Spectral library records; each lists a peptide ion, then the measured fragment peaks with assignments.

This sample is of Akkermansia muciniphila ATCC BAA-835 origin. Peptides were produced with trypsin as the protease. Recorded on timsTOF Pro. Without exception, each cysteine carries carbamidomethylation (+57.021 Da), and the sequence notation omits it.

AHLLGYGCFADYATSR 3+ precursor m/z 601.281
<pre>
> 712.324 100 y6
> 783.358 68 y7
> 597.295 67 y5
> 872.404 53 b8
> 434.235 45 y4
> 930.426 30 y8
> 781.392 27
> 363.197 23 y3
> 655.356 22 b6
> 844.410 18 a8
> 712.377 18 b7
> 492.289 16 b5
> 1205.542 13 b11
> 928.463 13
> 1020.475 9
> 322.186 9 b3
> 1090.461 8 y9
> 1339.613 7
> 1090.509 7 b10
> 1386.611 6
> 765.359 6 y7-H2O
> 991.487 6
> 1019.481 6 b9
> 510.239 6 b9(2+)
> 496.247 6
> 627.357 6 a6
> 729.401 5
> 334.143 5
> 1062.517 5 a10
> 1368.597 4 b12
> 831.444 4
> 1205.547 4
> 990.474 3
> 392.213 3
> 436.273 3
> 722.306 3
> 435.264 3 b4
> 1094.102 3
> 580.268 3 y5-NH3
> 694.364 3 b7-H2O
> 375.170 3
> 551.187 2
> 955.477 2
> 669.331 2
> 280.111 2
> 658.321 2
> 279.095 2 int DY
> 209.100 2 b2
> 314.184 2
> 589.277 2
> 579.282 2 y5-H2O
> 487.730 2
> 547.265 2
> 392.185 2 y7(2+)
> 342.691 2
> 191.069 2
> 574.239 2 y10(2+)
> 595.607 2 prec-NH3(3+)
> 705.286 2
> 565.265 2
> 662.310 2
> 684.379 2 a7
> 238.112 2
> 299.657 2
</pre>
P(correct): 99%